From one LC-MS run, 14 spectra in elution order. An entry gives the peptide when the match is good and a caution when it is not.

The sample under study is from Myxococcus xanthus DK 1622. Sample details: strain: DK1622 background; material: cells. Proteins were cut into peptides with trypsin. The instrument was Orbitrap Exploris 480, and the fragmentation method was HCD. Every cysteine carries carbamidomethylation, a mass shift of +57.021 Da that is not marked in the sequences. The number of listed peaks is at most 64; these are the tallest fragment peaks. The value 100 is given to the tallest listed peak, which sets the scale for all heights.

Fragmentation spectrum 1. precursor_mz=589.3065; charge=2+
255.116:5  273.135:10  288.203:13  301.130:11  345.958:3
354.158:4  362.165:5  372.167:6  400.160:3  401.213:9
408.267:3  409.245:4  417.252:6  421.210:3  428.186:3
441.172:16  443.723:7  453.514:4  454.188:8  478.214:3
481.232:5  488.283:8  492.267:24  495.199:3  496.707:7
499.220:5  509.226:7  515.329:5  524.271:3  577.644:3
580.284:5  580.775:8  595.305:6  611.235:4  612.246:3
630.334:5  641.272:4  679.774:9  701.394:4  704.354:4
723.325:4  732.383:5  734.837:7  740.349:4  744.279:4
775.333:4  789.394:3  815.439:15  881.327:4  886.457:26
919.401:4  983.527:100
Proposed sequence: GHPANADVLQR
How sure: 99%
Peak labels: {"515.329": "y4", "701.394": "y6", "815.439": "y7", "983.527": "y9", "492.267": "y9^2"}

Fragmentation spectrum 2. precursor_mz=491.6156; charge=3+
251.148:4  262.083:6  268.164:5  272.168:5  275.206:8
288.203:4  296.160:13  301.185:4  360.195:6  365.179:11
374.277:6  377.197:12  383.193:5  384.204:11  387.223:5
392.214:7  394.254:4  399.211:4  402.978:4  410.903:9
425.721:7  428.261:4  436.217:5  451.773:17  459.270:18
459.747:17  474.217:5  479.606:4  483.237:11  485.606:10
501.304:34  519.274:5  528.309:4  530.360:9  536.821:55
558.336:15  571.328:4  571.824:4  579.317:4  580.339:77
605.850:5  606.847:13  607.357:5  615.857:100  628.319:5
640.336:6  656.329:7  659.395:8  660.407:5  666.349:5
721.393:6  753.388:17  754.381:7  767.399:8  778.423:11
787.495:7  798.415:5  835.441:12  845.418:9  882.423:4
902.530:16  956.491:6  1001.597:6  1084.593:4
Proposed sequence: EIASAVDKEGVVKK
How sure: 99%
Peak labels: {"275.206": "y2", "374.277": "y3", "530.360": "y5", "787.495": "y7", "394.254": "y7^2", "902.530": "y8", "451.773": "y8^2", "1001.597": "y9", "501.304": "y9^2", "536.821": "y10^2", "580.339": "y11^2", "615.857": "y12^2", "410.903": "y12^3", "528.309": "y10-NH3^2", "571.328": "y11-H2O^2", "571.824": "y11-NH3^2", "606.847": "y12-H2O^2", "296.160": "b3-H2O", "383.193": "b4-H2O", "399.211": "b8-NH3^2", "485.606": "parent-H2O^3"}
Probably co-isolated: M[Oxidation]GGYVVQGR (2+), giving b3 262.083, y4 459.270, y5 558.336, y7 778.423, y8 835.441

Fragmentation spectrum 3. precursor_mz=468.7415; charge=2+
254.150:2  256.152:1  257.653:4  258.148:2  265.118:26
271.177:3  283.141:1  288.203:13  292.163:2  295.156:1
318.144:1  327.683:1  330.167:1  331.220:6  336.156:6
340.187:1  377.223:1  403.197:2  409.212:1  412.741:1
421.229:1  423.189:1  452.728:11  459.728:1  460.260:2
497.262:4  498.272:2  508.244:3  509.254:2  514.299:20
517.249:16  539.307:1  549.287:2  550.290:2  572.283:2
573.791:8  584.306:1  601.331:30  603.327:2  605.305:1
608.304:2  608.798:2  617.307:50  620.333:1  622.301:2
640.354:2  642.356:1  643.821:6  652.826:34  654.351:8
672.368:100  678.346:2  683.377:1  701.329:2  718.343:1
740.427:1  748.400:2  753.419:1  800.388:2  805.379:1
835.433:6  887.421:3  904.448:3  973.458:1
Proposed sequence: TYASPELR
How sure: 99%
Peak labels: {"288.203": "y2", "514.299": "y4", "257.653": "y4^2", "601.331": "y5", "672.368": "y6", "835.433": "y7", "265.118": "b2", "336.156": "b3", "423.189": "b4", "271.177": "y2-NH3", "584.306": "y5-NH3", "292.163": "y5-H2O^2", "327.683": "y6-H2O^2", "409.212": "y7-H2O^2", "318.144": "b3-H2O", "340.187": "internal PEL"}

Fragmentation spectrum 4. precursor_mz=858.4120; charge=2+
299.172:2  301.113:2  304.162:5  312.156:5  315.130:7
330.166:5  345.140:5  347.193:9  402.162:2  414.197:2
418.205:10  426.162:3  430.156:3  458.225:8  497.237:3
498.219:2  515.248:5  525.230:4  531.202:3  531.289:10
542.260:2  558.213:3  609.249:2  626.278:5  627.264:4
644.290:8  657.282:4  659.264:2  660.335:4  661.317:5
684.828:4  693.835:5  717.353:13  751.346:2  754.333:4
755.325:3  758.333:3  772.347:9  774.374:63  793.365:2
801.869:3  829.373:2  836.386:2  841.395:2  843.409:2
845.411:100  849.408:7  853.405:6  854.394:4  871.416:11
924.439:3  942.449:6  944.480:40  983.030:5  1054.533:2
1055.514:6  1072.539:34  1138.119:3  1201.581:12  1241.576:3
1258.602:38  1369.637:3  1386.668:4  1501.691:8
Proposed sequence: LTDQGEQVAGGELNER
How sure: 99%
Peak labels: {"304.162": "y2", "418.205": "y3", "531.289": "y4", "660.335": "y5", "717.353": "y6", "774.374": "y7", "845.411": "y8", "944.480": "y9", "1072.539": "y10", "1201.581": "y11", "1258.602": "y12", "1386.668": "y13", "693.835": "y13^2", "1501.691": "y14", "751.346": "y14^2", "801.869": "y15^2", "330.166": "b3", "458.225": "b4", "515.248": "b5", "644.290": "b6", "772.347": "b7", "871.416": "b8", "942.449": "b9", "1054.533": "y10-H2O", "1055.514": "y10-NH3", "1241.576": "y12-NH3", "1369.637": "y13-NH3", "684.828": "y13-H2O^2", "793.365": "y15-NH3^2", "312.156": "b3-H2O", "497.237": "b5-H2O", "498.219": "b5-NH3", "626.278": "b6-H2O", "627.264": "b6-NH3", "754.333": "b7-H2O", "755.325": "b7-NH3", "853.405": "b8-H2O", "854.394": "b8-NH3", "924.439": "b9-H2O", "849.408": "parent-H2O^2", "299.172": "internal QVA", "301.113": "internal DQG", "315.130": "internal QGE", "345.140": "internal TDQ", "402.162": "internal TDQG", "414.197": "internal GEQV", "430.156": "internal DQGE"}

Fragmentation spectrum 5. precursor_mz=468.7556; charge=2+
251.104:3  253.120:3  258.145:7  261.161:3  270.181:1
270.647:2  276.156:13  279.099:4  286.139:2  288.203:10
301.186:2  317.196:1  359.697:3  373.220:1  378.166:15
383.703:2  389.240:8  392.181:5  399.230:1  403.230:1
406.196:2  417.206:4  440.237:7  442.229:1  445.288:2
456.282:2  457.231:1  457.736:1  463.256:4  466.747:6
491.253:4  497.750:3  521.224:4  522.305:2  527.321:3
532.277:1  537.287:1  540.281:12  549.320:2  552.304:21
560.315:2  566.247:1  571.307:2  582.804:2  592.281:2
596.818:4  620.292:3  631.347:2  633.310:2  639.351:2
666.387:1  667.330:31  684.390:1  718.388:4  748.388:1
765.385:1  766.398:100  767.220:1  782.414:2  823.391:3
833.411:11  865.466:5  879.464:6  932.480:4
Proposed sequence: AVVDYLEK
How sure: 99%
Peak labels: {"276.156": "y2", "389.240": "y3", "552.304": "y4", "667.330": "y5", "766.398": "y6", "383.703": "y6^2", "865.466": "y7", "270.181": "b3", "258.145": "y2-H2O", "748.388": "y6-H2O", "251.104": "internal DY-CO", "279.099": "internal DY", "378.166": "internal VDY", "392.181": "internal DYL", "406.196": "internal YLE", "491.253": "internal VDYL", "521.224": "internal DYLE"}
Probably co-isolated: GGVLFVDSADKAAR (3+), giving y3 317.196, y4 445.288, y5 560.315, y7 718.388, y8 833.411, y9 932.480

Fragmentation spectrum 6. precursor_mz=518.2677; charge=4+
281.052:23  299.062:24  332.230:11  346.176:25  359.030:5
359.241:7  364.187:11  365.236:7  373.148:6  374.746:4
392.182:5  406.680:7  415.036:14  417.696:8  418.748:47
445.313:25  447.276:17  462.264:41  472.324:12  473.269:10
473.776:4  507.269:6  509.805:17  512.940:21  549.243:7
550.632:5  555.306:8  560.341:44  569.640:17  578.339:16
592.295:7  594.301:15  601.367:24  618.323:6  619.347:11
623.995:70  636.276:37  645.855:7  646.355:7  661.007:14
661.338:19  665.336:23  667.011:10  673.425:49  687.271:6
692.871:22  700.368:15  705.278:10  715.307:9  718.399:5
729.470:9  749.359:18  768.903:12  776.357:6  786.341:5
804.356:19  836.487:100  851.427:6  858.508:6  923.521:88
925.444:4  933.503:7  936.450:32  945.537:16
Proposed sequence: AEYGLHDEPISEKELLAR
How sure: 50%
Also possible: AEYGLHDEPISEKEILAR, probability 50%
I/L variants: identical fragment masses.
Peak labels for the first candidate: {"359.241": "y3", "472.324": "y4", "601.367": "y5", "729.470": "y6", "365.236": "y6^2", "858.508": "y7", "945.537": "y8", "473.269": "y8^2", "578.339": "y10^2", "700.368": "y12^2", "768.903": "y13^2", "512.940": "y13^3", "550.632": "y14^3", "569.640": "y15^3", "623.995": "y16^3", "667.011": "y17^3", "786.341": "b7"}
Probably co-isolated: KNEMDSVISNMER (3+), giving y4 549.243, y5 636.276, y6 749.359, b7 804.356

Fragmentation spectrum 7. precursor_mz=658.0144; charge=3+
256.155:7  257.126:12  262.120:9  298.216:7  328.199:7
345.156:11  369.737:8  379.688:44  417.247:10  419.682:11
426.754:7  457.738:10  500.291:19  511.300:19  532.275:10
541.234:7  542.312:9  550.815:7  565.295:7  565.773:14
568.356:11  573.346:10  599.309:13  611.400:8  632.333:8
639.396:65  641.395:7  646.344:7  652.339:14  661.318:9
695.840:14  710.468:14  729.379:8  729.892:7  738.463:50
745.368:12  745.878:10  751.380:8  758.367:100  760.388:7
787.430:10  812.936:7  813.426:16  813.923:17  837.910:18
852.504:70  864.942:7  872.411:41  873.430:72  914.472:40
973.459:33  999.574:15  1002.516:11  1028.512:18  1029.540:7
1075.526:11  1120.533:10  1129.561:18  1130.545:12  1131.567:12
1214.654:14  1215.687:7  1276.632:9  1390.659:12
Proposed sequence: RLLAGGAVNFTNPEDAQAK
How sure: 99%
Peak labels: {"417.247": "y4", "532.275": "y5", "661.318": "y6", "758.367": "y7", "379.688": "y7^2", "872.411": "y8", "973.459": "y9", "1120.533": "y10", "568.356": "b6", "639.396": "b7", "738.463": "b8", "369.737": "b8^2", "852.504": "b9", "426.754": "b9^2", "999.574": "b10", "500.291": "b10^2", "550.815": "b11^2", "1214.654": "b12", "813.923": "b16^2", "328.199": "y3-H2O", "611.400": "a7", "710.468": "a8", "652.339": "parent-NH3^3", "257.126": "internal AGGA", "262.120": "internal NF", "298.216": "internal LLA"}

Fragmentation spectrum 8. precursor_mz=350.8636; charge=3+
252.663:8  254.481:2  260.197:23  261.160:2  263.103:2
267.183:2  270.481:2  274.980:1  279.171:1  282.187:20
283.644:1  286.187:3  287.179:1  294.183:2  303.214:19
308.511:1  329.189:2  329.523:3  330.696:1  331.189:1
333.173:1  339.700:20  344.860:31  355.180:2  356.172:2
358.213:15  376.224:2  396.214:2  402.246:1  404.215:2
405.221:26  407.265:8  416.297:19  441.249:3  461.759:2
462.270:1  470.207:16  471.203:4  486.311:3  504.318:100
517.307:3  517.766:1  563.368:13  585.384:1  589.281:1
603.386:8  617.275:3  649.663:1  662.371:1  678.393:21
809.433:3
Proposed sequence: QLMDFLKR
How sure: 99%
Peak labels: {"303.214": "y2", "416.297": "y3", "563.368": "y4", "282.187": "y4^2", "678.393": "y5", "339.700": "y5^2", "809.433": "y6", "405.221": "y6^2", "270.481": "y6^3", "461.759": "y7^2", "286.187": "y2-NH3", "330.696": "y5-H2O^2", "331.189": "y5-NH3^2", "396.214": "y6-H2O^2", "355.180": "b3-H2O", "470.207": "b4-H2O", "617.275": "b5-H2O", "344.860": "parent-H2O^3", "261.160": "internal FL", "263.103": "internal DF"}

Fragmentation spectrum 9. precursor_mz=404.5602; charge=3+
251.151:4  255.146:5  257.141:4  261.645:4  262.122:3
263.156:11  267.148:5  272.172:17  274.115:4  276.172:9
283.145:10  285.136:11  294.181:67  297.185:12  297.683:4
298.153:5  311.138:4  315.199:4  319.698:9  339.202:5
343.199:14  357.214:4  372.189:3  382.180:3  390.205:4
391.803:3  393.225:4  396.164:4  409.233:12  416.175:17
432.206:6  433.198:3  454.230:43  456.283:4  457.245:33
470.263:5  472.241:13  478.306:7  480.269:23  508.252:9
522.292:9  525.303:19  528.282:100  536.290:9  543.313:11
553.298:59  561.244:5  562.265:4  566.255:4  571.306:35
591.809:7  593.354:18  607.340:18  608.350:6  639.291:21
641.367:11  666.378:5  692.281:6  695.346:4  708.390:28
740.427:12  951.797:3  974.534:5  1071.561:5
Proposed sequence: EVKDVIAYFK
How sure: 99%
Peak labels: {"294.181": "y2", "457.245": "y3", "528.282": "y4", "641.367": "y5", "740.427": "y6", "357.214": "b3", "472.241": "b4", "571.306": "b5", "276.172": "y2-H2O", "339.202": "b3-H2O", "454.230": "b4-H2O", "553.298": "b5-H2O", "666.378": "b6-H2O", "543.313": "a5", "283.145": "internal YF-CO", "311.138": "internal YF", "343.199": "internal VKD", "456.283": "internal KDVI"}

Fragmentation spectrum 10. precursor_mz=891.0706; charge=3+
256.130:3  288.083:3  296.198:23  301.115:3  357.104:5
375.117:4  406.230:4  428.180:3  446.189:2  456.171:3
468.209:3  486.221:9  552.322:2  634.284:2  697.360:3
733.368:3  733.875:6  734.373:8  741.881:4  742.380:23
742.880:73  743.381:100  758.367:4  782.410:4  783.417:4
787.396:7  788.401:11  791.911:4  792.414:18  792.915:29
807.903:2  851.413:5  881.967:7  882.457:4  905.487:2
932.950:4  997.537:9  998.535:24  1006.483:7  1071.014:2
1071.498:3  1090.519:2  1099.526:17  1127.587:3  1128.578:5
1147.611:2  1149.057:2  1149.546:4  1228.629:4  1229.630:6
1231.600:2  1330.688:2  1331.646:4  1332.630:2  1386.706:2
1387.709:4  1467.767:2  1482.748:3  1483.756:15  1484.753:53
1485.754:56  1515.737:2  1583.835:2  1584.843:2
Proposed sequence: GDDSVGEFYSVALTNHMQQADTGTK
How sure: 90%
Peak labels: {"406.230": "y4", "1515.737": "y14", "758.367": "y14^2", "807.903": "y15^2", "851.413": "y16^2", "932.950": "y17^2", "1006.483": "y18^2", "1071.014": "y19^2", "1099.526": "y20^2", "1149.057": "y21^2", "288.083": "b3", "375.117": "b4", "1090.519": "y20-H2O^2", "357.104": "b4-H2O", "456.171": "b5-H2O"}

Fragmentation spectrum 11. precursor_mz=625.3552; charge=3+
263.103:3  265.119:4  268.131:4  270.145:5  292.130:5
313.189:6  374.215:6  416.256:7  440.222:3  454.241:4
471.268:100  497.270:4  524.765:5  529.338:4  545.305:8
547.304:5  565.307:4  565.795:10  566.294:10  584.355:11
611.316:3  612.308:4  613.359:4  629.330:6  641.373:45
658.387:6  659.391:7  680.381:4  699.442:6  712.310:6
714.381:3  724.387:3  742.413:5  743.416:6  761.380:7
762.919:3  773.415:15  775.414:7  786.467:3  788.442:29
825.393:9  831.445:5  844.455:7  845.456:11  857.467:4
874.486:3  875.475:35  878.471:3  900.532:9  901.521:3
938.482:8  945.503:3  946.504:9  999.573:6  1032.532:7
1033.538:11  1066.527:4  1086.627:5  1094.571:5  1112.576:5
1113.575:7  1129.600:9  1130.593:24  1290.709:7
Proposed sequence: SKTVLGISNVSFGLPAAGR
How sure: 99%
Peak labels: {"374.215": "y4", "471.268": "y5", "584.355": "y6", "641.373": "y7", "788.442": "y8", "875.475": "y9", "416.256": "b4", "529.338": "b5", "699.442": "b7", "786.467": "b8", "900.532": "b9", "999.573": "b10", "1086.627": "b11", "1290.709": "b13", "454.241": "y5-NH3", "857.467": "y9-H2O", "742.413": "b15-NH3^2", "292.130": "internal SFG"}
Probably co-isolated: TALSAANLPSTADLEQLR (3+), giving y4 545.305, b7 629.330, y5 658.387, y6 773.415, y7 844.455, y8 945.503, y9 1032.532

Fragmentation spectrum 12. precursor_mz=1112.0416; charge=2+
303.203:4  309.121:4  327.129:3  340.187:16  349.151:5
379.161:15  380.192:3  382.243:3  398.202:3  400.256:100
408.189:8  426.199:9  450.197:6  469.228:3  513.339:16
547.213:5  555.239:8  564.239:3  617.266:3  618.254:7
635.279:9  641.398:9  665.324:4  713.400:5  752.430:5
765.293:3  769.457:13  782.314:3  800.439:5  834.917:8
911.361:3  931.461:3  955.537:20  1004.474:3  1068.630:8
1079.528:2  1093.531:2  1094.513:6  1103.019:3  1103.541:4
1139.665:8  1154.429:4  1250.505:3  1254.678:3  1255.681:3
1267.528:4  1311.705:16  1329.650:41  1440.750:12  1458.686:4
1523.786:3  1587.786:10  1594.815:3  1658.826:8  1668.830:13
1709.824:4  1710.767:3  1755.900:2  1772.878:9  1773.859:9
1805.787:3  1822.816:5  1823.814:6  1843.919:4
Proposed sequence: SQYANAM[Oxidation]EGDALWQQLPVGK isolated at M+1
How sure: 90%
Peak labels: {"303.203": "y3", "400.256": "y4", "513.339": "y5", "641.398": "y6", "769.457": "y7", "955.537": "y8", "1068.630": "y9", "1139.665": "y10", "1254.678": "y11", "1311.705": "y12", "1440.750": "y13", "1587.786": "y14", "1658.826": "y15", "1772.878": "y16", "1843.919": "y17", "379.161": "b3", "450.197": "b4", "564.239": "b5", "635.279": "b6", "782.314": "b7", "911.361": "b8", "1267.528": "b12", "1822.816": "b16", "382.243": "y4-H2O", "752.430": "y7-NH3", "1523.786": "y14-CH4SO", "1594.815": "y15-CH4SO", "547.213": "b5-NH3", "617.266": "b6-H2O", "618.254": "b6-NH3", "765.293": "b7-NH3", "1250.505": "b12-NH3", "1805.787": "b16-NH3", "1079.528": "parent-CH4SO^2", "1103.019": "parent-NH3^2", "349.151": "internal YAN", "1255.681": "y11+i", "1823.814": "b16+i"}

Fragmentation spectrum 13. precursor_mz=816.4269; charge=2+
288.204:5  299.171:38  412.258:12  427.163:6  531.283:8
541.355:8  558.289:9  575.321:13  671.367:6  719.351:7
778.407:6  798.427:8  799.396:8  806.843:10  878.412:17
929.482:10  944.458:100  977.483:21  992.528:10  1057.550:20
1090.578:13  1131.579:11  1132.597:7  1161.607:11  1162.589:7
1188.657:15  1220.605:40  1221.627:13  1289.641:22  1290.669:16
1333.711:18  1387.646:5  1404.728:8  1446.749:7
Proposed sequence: NLAIYLPQPFDANR
How sure: 90%
Peak labels: {"719.351": "y6", "944.458": "y8", "1057.550": "y9", "1220.605": "y10", "1333.711": "y11", "1404.728": "y12", "299.171": "b3", "412.258": "b4", "575.321": "b5", "558.289": "b5-NH3", "671.367": "b6-NH3"}

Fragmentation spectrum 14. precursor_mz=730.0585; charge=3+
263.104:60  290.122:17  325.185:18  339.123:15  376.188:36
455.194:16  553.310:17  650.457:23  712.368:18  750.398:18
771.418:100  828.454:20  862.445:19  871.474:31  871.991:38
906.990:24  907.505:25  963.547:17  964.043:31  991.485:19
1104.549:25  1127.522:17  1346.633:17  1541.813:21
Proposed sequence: DFLASIPNLLLEKPFDEAR
How sure: 90%
Peak labels: {"862.445": "y7", "991.485": "y8", "1104.549": "y9", "1541.813": "y13", "771.418": "y13^2", "871.474": "y15^2", "906.990": "y16^2", "963.547": "y17^2", "263.104": "b2", "376.188": "b3", "907.505": "b16^2", "325.185": "internal IPN", "964.043": "y17^2+i"}